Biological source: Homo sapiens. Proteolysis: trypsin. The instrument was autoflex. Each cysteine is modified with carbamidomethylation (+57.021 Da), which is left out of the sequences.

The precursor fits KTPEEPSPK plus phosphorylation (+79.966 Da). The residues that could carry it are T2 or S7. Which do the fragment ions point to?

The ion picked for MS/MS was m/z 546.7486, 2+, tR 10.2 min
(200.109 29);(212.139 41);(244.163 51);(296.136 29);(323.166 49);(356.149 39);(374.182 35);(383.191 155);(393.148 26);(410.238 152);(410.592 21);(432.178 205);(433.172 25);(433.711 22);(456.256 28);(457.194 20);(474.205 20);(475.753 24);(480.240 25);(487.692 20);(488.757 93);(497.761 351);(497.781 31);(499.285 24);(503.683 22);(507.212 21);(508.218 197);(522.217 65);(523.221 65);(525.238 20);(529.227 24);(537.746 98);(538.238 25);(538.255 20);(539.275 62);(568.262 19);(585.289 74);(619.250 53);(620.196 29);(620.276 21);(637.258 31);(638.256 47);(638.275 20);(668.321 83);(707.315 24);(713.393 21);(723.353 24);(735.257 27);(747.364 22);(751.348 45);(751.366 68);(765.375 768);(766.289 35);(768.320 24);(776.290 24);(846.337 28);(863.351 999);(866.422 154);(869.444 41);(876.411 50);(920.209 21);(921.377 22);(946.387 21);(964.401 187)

y7(2+) at 432.178, y4 at 508.218 and y7 at 863.351 can be matched with the modification on S7, but not with it on T2. S7 carries the modification: KTPEEPS(+79.97)PK.

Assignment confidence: 0.99
Peak labels:
| m/z | ion |
|---|---|
| 212.139 | b2-H2O |
| 244.163 | y2 |
| 383.191 | y7-H3PO4(2+) |
| 393.148 | y3-H2O |
| 410.238 | y4-H3PO4 |
| 432.178 | y7(2+) |
| 433.711 | y8-H3PO4(2+) |
| 457.194 | internal TPEE |
| 497.761 | precursor-H3PO4(2+) |
| 508.218 | y4 |
| 537.746 | precursor-H2O(2+) |
| 538.238 | precursor-NH3(2+) |
| 539.275 | y5-H3PO4 |
| 568.262 | b5-NH3 |
| 585.289 | b5 |
| 619.250 | y5-H2O |
| 620.196 | internal PEEPS(+79.97) |
| 637.258 | y5 |
| 668.321 | y6-H3PO4 |
| 751.366 | b7-H3PO4 |
| 765.375 | y7-H3PO4 |
| 766.289 | y6 |
| 846.337 | y7-NH3 |
| 863.351 | y7 |
| 866.422 | y8-H3PO4 |
| 946.387 | b8 |
| 964.401 | y8 |